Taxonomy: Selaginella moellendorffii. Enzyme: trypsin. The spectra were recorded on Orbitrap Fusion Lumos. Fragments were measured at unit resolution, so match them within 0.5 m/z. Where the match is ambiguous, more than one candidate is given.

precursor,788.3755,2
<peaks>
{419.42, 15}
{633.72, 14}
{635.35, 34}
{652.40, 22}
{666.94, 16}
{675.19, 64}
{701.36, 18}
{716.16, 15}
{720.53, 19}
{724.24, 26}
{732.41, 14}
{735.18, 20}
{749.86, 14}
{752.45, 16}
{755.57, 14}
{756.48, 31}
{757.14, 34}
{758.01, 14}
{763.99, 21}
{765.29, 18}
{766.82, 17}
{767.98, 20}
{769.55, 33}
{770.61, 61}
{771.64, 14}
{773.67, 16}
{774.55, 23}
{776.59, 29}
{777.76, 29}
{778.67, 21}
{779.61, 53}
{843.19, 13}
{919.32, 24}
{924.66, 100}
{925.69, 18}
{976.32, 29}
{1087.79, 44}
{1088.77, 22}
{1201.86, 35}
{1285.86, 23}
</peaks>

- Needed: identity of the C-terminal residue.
  K, lysine.

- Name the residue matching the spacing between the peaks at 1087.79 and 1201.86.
  The gap equals 114.07 and corresponds to asparagine (N), which has a residue mass of 114.04.

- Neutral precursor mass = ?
  1574.736 Da; that is (m/z − 1.00728) times 2.

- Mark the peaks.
  419.42 y4; 633.72 y6; 720.53 y7; 924.66 y9; 1087.79 y10; 1201.86 y11; 675.19 y12(2+); 652.40 b6; 1285.86 b12; 635.35 b6-NH3; 779.61 precursor-H2O(2+); 1088.77 y10 M+1

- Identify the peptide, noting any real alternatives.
  GAVFNYGM[Oxidation]STIQSGK [firm, 99%]

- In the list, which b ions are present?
  b6 and b12.

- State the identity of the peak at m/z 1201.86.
  Peak at m/z 1201.86, assigned y11: the last 11 residues (NYGMSTIQSGK), charge 1+.

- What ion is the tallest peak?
  It is y9 at m/z 924.66: the last 9 residues (GMSTIQSGK), charge 1+.